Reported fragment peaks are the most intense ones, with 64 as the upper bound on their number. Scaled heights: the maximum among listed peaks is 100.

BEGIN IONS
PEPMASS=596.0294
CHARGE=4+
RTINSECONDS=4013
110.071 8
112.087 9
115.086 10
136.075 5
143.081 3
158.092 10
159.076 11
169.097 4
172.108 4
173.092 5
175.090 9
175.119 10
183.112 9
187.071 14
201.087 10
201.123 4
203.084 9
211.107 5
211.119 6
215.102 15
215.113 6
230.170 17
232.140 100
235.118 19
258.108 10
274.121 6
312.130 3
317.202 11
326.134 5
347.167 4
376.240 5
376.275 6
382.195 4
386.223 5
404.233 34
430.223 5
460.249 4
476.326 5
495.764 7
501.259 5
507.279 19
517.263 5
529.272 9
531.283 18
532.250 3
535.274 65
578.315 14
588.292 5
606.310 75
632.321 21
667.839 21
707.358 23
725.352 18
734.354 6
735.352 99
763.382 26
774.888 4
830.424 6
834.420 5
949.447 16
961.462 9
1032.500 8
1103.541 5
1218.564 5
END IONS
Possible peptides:
1) [TMT6plex]-SSMAEVDAAMAARPHS[Phospho]IDGR (confidence 0.99)
Modified residues: a TMT 6/10/11-plex tag on the N-terminus and phosphorylation on S16; Monoisotopic mass: 2380.0868 Da; Error: +0.7 ppm; Share of listed intensity explained: 88%; Cleavages seen: 11 of 19; From protein: Heterogeneous nuclear ribonucleoproteins A2/B1 (HNRNPA2B1, P22626); Protein positions: 70-89; Protein's organism: Homo sapiens; Termini: one end was not made by the enzyme
What each peak is:
- 110.071: imm H
- 112.087: imm R-NH3
- 115.086: internal AA-CO
- 143.081: internal AA
- 158.092: y_1-NH3+
- 159.076: internal DA-CO
- 173.092: internal AE-CO
- 175.090: internal MA-CO
- 175.119: y_1+
- 187.071: internal DA
- 201.087: internal AE
- 203.084: internal MA
- 215.102: internal VD
- 215.113: y_2-NH3+
- 230.170: tag ion
- 232.140: y_2+
- 235.118: internal PH
- 258.108: internal DAA
- 274.121: internal AAM
- 317.202: b_1+
- 347.167: y_3+
- 376.240: a_2+
- 382.195: y_7-H3PO4++
- 386.223: b_2-H2O+
- 404.233: b_2+
- 430.223: internal MAAR
- 460.249: y_4+
- 495.764: y_9-H3PO4++
- 507.279: a_3+
- 517.263: b_3-H2O+
- 529.272: y_5-H3PO4+
- 531.283: y_10-H3PO4++
- 535.274: b_3+
- 578.315: a_4+
- 606.310: b_4+
- 632.321: y_12-H3PO4++
- 667.839: y_13-H3PO4++
- 707.358: a_5+
- 725.352: y_14-H3PO4++
- 735.352: b_5+
- 763.382: y_7-H3PO4+
- 774.888: y_15-H3PO4++
- 834.420: b_6+
- 949.447: b_7+

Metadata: Sample species: Homo sapiens. Digest: trypsin. Instrument: Q Exactive.